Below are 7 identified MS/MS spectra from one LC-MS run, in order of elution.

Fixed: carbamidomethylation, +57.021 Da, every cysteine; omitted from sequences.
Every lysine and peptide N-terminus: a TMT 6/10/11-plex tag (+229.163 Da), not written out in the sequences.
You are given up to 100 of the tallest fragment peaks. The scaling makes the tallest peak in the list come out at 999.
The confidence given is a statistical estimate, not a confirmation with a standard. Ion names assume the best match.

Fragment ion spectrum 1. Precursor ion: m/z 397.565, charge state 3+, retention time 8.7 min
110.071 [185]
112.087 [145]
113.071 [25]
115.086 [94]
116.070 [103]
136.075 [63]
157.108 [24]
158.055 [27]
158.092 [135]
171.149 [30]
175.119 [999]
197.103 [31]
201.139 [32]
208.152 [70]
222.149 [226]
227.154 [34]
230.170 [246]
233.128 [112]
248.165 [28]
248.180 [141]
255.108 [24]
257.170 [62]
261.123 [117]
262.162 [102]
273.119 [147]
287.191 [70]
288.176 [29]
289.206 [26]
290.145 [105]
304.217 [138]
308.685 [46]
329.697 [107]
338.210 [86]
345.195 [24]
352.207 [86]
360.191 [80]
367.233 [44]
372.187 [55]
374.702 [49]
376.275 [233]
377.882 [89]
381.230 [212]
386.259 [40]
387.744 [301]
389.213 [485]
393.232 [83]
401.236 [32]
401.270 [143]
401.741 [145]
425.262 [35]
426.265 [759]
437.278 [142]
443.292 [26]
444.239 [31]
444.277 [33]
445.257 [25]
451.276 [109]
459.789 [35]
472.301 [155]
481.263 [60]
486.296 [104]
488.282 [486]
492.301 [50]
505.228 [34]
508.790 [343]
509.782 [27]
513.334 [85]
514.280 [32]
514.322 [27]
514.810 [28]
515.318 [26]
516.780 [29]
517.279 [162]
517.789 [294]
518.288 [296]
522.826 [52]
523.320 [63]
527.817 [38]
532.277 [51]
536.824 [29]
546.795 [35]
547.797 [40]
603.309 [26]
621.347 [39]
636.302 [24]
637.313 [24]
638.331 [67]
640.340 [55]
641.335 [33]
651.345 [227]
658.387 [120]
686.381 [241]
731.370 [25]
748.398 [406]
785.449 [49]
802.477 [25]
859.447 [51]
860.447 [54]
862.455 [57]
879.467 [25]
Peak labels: 175.119 -> y1, 290.145 -> y2, 389.213 -> y3, 488.282 -> y4, 651.345 -> y5, 748.398 -> y6, 374.702 -> y6 2+, 287.191 -> b1, 443.292 -> b2, 222.149 -> b2 2+, 352.207 -> b4 2+, 802.477 -> b5, 401.741 -> b5 2+, 451.276 -> b6 2+, 508.790 -> b7 2+, 157.108 -> y1-H2O, 158.092 -> y1-NH3, 273.119 -> y2-NH3, 372.187 -> y3-NH3, 731.370 -> y6-NH3, 444.239 -> y7-NH3 2+, 426.265 -> b2-NH3, 523.320 -> b3-NH3, 262.162 -> b3-NH3 2+, 686.381 -> b4-NH3, 785.449 -> b5-NH3, 393.232 -> b5-NH3 2+, 233.128 -> PY-CO internal, 261.123 -> PY internal, 360.191 -> PYV internal, 112.087 -> imm R-NH3, 136.075 -> imm Y, 230.170 -> intact tag
Possible identities:
1. GRPYVVDR (prob. 0.99)
Mods: only the fixed ones
Explained intensity: 56%
Bond coverage: 7 of 7
Measured neutral mass: 1189.673 Da
Order not shown by the fragments: none

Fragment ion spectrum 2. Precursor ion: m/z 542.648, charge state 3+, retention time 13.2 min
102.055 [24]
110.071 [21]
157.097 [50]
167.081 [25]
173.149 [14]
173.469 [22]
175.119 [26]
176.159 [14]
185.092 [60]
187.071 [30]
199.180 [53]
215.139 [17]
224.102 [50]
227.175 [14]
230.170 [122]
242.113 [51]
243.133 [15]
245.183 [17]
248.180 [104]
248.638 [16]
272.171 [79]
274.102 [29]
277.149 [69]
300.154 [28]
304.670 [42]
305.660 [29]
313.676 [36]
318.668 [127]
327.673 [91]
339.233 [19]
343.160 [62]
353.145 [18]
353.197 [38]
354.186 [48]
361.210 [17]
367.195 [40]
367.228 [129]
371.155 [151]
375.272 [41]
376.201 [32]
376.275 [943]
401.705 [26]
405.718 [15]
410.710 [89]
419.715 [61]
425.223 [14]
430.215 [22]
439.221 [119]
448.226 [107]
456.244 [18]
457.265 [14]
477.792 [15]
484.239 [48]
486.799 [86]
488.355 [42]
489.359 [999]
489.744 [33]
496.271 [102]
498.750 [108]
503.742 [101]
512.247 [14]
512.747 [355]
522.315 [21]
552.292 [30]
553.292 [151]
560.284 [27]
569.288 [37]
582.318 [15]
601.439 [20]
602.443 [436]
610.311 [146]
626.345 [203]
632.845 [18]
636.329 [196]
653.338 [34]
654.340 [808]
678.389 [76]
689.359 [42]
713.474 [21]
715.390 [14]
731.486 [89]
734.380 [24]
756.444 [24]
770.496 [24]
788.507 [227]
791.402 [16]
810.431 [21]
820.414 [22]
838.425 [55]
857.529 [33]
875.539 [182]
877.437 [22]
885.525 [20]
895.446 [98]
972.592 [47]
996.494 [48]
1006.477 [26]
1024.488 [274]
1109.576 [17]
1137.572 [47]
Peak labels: 376.275 -> y1, 489.359 -> y2, 245.183 -> y2 2+, 602.443 -> y3, 731.486 -> y4, 788.507 -> y5, 875.539 -> y6, 972.592 -> y7, 486.799 -> y7 2+, 367.228 -> b1, 496.271 -> b2, 248.638 -> b2 2+, 553.292 -> b3, 277.149 -> b3 2+, 654.340 -> b4, 327.673 -> b4 2+, 376.201 -> b5 2+, 838.425 -> b6, 419.715 -> b6 2+, 895.446 -> b7, 448.226 -> b7 2+, 1024.488 -> b8, 512.747 -> b8 2+, 1137.572 -> b9, 569.288 -> b9 2+, 713.474 -> y4-H2O, 770.496 -> y5-H2O, 857.529 -> y6-H2O, 477.792 -> y7-H2O 2+, 636.329 -> b4-H2O, 318.668 -> b4-H2O 2+, 367.195 -> b5-H2O 2+, 820.414 -> b6-H2O, 410.710 -> b6-H2O 2+, 877.437 -> b7-H2O, 439.221 -> b7-H2O 2+, 1006.477 -> b8-H2O, 503.742 -> b8-H2O 2+, 560.284 -> b9-H2O 2+, 339.233 -> a1, 626.345 -> a4, 810.431 -> a6, 996.494 -> a8, 1109.576 -> a9, 157.097 -> PS-CO internal, 167.081 -> PS-H2O internal, 185.092 -> PS internal, 187.071 -> EG internal, 199.180 -> LI-CO internal, 215.139 -> EL-CO internal, 224.102 -> PSG-H2O internal, 227.175 -> LI internal, 242.113 -> PSG internal, 243.133 -> EL internal, 274.102 -> SGE internal, 300.154 -> GEL internal, 343.160 -> GTPS internal, 371.155 -> PSGE internal, 484.239 -> PSGEL internal, 102.055 -> imm E, 110.071 -> imm H, 230.170 -> intact tag
Possible identities:
1. HEGTPSGELIK (prob. 0.99)
Mods: only the fixed ones
Explained intensity: 85%
Bond coverage: 10 of 10
Measured neutral mass: 1624.922 Da
Order not shown by the fragments: none

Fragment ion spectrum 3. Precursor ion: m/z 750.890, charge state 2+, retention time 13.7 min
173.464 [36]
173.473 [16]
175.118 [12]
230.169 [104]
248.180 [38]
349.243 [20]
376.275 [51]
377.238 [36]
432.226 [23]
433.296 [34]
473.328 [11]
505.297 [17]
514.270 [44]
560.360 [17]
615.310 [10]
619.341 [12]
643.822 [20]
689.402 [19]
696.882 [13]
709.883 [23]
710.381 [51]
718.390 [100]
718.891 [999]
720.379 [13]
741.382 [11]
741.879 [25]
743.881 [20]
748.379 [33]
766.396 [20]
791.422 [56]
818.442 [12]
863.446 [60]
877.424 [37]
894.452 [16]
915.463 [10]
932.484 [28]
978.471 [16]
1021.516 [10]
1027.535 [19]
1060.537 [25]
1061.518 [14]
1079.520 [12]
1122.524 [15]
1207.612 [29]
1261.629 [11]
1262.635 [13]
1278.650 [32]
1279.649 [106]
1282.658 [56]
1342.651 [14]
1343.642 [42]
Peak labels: 376.275 -> y1, 377.238 -> b1, 505.297 -> b2, 619.341 -> b3, 748.379 -> b4, 877.424 -> b5, 978.471 -> b6, 560.360 -> y3-CH4SO, 689.402 -> y4-CH4SO, 818.442 -> y5-CH4SO, 932.484 -> y6-CH4SO, 349.243 -> a1, 718.891 -> precursor-CH4SO 2+, 741.879 -> precursor-H2O 2+, 230.169 -> intact tag
Possible identities:
1. FQNEETM(ox)K (prob. 0.90)
Mods: oxidation on M7
Explained intensity: 58%
Bond coverage: 7 of 7
Measured neutral mass: 1499.765 Da
Order not shown by the fragments: none

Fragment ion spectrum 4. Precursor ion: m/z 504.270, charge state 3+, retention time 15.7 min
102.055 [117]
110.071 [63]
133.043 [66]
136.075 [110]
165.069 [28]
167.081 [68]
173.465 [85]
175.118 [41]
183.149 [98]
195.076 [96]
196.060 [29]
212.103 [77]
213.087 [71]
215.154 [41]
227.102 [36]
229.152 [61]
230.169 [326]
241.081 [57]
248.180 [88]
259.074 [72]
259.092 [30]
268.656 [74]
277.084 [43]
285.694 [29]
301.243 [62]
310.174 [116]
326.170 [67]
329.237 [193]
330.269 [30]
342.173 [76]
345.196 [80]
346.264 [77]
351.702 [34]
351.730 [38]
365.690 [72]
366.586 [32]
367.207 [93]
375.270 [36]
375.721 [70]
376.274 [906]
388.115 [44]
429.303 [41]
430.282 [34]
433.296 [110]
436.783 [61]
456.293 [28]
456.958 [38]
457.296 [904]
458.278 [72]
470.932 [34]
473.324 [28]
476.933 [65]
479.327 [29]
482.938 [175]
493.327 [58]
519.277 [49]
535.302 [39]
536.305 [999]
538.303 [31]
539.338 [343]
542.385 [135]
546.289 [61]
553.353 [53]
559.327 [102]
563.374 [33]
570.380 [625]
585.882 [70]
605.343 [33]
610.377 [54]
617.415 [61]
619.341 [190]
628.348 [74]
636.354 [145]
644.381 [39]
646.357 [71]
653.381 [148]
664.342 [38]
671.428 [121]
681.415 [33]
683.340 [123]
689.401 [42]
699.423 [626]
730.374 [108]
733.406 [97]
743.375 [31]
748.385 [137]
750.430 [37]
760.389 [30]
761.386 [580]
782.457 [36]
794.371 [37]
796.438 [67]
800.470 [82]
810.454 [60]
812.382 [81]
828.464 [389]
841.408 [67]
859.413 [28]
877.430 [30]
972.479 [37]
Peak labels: 376.274 -> y1, 536.305 -> y2, 268.656 -> y2 2+, 683.340 -> y3, 342.173 -> y3 2+, 812.382 -> y4, 329.237 -> b1, 457.296 -> b2, 570.380 -> b3, 699.423 -> b4, 828.464 -> b5, 519.277 -> y2-NH3, 619.341 -> y3-CH4SO, 310.174 -> y3-CH4SO 2+, 748.385 -> y4-CH4SO, 794.371 -> y4-H2O, 877.430 -> y5-CH4SO, 553.353 -> b3-NH3, 681.415 -> b4-H2O, 810.454 -> b5-H2O, 301.243 -> a1, 429.303 -> a2, 542.385 -> a3, 671.428 -> a4, 800.470 -> a5, 482.938 -> precursor-CH4SO 3+, 241.081 -> EE-H2O internal, 259.074 -> EM(ox)-H2O internal, 259.092 -> EE internal, 277.084 -> EM(ox) internal, 102.055 -> imm E, 133.043 -> imm C(cam), 230.169 -> intact tag
Possible identities:
1. VQLEEM(ox)CK (prob. 0.99)
Mods: oxidation on M6
Explained intensity: 60%
Bond coverage: 7 of 7
Measured neutral mass: 1509.788 Da
Order not shown by the fragments: none

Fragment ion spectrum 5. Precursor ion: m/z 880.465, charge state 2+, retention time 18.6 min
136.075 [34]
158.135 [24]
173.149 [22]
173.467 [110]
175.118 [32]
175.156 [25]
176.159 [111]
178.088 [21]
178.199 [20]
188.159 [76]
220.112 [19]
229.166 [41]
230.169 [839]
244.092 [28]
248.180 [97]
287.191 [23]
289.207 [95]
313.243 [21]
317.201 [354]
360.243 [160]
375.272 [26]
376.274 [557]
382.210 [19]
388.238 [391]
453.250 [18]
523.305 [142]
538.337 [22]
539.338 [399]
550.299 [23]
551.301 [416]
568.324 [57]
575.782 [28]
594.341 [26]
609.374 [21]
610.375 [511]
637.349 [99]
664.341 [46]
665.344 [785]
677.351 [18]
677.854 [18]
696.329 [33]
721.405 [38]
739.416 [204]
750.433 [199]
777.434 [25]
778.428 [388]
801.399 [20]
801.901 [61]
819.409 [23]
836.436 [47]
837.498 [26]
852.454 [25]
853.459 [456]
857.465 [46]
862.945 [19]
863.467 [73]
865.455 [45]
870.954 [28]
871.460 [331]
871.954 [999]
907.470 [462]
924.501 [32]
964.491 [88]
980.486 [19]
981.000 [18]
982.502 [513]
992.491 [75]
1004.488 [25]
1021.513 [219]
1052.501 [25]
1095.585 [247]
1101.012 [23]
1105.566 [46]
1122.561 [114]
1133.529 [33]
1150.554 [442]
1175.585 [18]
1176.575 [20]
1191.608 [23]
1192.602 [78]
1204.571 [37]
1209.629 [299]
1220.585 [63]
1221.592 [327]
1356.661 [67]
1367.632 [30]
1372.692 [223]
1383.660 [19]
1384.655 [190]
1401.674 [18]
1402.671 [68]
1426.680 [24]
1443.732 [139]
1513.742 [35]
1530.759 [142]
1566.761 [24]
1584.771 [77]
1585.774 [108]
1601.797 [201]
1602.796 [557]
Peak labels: 376.274 -> y1, 539.338 -> y2, 610.375 -> y3, 739.416 -> y4, 853.459 -> y5, 982.502 -> y6, 1095.585 -> y7, 1209.629 -> y8, 1372.692 -> y9, 1443.732 -> y10, 317.201 -> b1, 388.238 -> b2, 551.301 -> b3, 665.344 -> b4, 778.428 -> b5, 907.470 -> b6, 1021.513 -> b7, 1150.554 -> b8, 1221.592 -> b9, 1384.655 -> b10, 721.405 -> y4-H2O, 836.436 -> y5-NH3, 964.491 -> y6-H2O, 1191.608 -> y8-H2O, 1192.602 -> y8-NH3, 1004.488 -> b7-NH3, 1133.529 -> b8-NH3, 1204.571 -> b9-NH3, 1367.632 -> b10-NH3, 289.207 -> a1, 360.243 -> a2, 523.305 -> a3, 637.349 -> a4, 750.433 -> a5, 1122.561 -> a8, 1356.661 -> a10, 871.460 -> precursor-H2O 2+, 871.954 -> precursor-NH3 2+, 244.092 -> EN internal, 136.075 -> imm Y, 230.169 -> intact tag
Possible identities:
1. SAYNIENEAYK (prob. 0.99)
Mods: only the fixed ones
Explained intensity: 79%
Bond coverage: 10 of 10
Measured neutral mass: 1758.915 Da
Order not shown by the fragments: none

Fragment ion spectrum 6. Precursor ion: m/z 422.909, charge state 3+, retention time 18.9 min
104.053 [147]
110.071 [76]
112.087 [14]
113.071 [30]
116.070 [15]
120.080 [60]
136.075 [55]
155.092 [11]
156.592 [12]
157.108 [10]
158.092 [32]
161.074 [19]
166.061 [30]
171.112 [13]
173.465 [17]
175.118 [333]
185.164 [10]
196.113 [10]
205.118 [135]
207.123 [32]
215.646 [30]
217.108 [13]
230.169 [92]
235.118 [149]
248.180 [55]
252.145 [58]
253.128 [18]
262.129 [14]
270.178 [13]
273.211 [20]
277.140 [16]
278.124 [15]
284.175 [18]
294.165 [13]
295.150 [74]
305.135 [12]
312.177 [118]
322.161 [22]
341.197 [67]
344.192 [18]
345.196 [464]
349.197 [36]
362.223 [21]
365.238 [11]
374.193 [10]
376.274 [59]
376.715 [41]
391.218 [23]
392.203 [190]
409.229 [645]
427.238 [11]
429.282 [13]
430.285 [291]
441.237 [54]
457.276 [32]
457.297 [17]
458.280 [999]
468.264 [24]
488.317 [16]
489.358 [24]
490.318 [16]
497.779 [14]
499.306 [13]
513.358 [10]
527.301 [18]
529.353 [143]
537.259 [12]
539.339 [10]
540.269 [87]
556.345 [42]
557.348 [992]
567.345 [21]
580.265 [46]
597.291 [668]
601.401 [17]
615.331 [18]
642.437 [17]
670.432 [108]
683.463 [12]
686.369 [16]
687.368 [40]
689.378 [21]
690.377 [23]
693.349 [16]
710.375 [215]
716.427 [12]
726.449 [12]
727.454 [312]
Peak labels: 175.118 -> y1, 312.177 -> y2, 156.592 -> y2 2+, 409.229 -> y3, 205.118 -> y3 2+, 540.269 -> y4, 597.291 -> y5, 710.375 -> y6, 345.196 -> b1, 458.280 -> b2, 557.348 -> b3, 670.432 -> b4, 727.454 -> b5, 157.108 -> y1-H2O, 158.092 -> y1-NH3, 294.165 -> y2-H2O, 295.150 -> y2-NH3, 391.218 -> y3-H2O, 392.203 -> y3-NH3, 262.129 -> y4-NH3 2+, 580.265 -> y5-NH3, 693.349 -> y6-NH3, 539.339 -> b3-H2O, 430.285 -> a2, 529.353 -> a3, 642.437 -> a4, 171.112 -> IG internal, 207.123 -> PH-CO internal, 235.118 -> PH internal, 104.053 -> imm M, 110.071 -> imm H, 112.087 -> imm R-NH3, 230.169 -> intact tag
Possible identities:
1. DIVIGMPHR (prob. 0.99)
Mods: only the fixed ones
Explained intensity: 83%
Bond coverage: 8 of 8
Measured neutral mass: 1265.705 Da
Order not shown by the fragments: none

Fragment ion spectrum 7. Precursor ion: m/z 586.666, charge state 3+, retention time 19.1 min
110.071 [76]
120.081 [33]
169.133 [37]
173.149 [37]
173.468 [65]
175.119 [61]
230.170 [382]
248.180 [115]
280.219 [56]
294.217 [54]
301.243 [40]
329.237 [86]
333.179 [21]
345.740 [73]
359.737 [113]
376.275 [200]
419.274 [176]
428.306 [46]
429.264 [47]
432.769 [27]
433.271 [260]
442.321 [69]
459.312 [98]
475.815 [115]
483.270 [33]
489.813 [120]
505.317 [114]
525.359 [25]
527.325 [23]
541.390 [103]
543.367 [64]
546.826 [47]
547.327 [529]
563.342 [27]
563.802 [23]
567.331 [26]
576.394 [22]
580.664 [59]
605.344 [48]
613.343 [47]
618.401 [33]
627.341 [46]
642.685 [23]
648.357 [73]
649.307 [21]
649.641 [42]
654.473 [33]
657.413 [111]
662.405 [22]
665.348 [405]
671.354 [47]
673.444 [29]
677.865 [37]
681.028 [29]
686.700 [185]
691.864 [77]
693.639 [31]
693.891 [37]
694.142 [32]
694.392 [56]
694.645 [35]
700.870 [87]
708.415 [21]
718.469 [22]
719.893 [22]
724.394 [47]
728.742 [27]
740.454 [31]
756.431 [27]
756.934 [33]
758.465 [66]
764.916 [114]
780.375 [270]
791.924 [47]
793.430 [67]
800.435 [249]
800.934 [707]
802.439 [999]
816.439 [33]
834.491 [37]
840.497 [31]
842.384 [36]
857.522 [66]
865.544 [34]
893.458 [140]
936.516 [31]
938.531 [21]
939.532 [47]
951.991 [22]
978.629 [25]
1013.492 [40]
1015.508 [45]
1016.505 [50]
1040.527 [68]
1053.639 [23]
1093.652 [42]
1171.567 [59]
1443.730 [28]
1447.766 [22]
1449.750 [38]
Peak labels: 376.275 -> y1, 505.317 -> y2, 665.348 -> y3, 333.179 -> y3 2+, 780.375 -> y4, 893.458 -> y5, 1040.527 -> y6, 1171.567 -> y7, 294.217 -> b1 2+, 718.469 -> b2, 359.737 -> b2 2+, 433.271 -> b3 2+, 489.813 -> b4 2+, 1093.652 -> b5, 547.327 -> b5 2+, 627.341 -> b6 2+, 691.864 -> b7 2+, 580.664 -> precursor-H2O 3+, 120.081 -> imm F, 230.170 -> intact tag
Possible identities:
1. KMFIDCEK (prob. 0.99)
Mods: only the fixed ones
Explained intensity: 34%
Bond coverage: 7 of 7
Measured neutral mass: 1756.976 Da
Order not shown by the fragments: none
Another precursor seems to contribute: VITNTLDENECKPVPPMKR (5+), giving 175.119 -> y1, 442.321 -> b2, 543.367 -> b3, 657.413 -> b4, 758.465 -> b5, 857.522 -> y5, 1053.639 -> y7

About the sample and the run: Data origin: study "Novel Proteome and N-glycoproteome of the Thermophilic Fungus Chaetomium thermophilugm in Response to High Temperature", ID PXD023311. Source species: Thermochaetoides thermophila. Proteins were cut into peptides with trypsin. Mass spectrometer Q Exactive Plus, fragmentation HCD.